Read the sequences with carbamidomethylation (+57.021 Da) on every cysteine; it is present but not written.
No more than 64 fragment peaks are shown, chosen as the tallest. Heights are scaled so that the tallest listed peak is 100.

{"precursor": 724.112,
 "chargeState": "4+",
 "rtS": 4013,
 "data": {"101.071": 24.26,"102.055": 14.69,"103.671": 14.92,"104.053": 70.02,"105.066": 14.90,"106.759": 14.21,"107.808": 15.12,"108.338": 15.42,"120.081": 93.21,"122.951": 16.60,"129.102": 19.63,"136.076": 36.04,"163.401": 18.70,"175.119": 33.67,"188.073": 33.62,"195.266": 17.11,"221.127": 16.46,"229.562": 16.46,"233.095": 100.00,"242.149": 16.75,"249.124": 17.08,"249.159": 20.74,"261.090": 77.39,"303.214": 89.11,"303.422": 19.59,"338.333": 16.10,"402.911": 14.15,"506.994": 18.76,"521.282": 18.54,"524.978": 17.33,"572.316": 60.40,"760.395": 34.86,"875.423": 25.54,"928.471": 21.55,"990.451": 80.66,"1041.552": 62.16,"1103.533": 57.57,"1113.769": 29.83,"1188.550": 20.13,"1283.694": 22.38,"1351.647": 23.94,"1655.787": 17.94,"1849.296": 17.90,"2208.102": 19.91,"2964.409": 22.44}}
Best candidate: MELSDEVREVLLQTFLDDTSPGDKR
Certainty: probable, 90%
Close rivals: none in contention
Modifications: none
Molecular formula: C123H201N33O45S
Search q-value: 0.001
Order not fixed by the main ion series: M1-E2, L3-V10, L11-Q13, T14-F15, T19-S20, P21-D23
Identified fragments:
233.095 a2
120.081 imm(F)
303.214 y2
990.451 y9
261.090 b2
104.053 imm(M)
572.316 y5
1103.533 y10
760.395 y7
175.119 y1
875.423 y8
101.071 imm(Q)
1351.647 y12
1188.550 b10
249.124 internal TF
242.149 internal LQ
221.127 internal TF-28
102.055 imm(E)

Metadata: Cleavage enzyme: trypsin. Instrument: Q Exactive HF-X.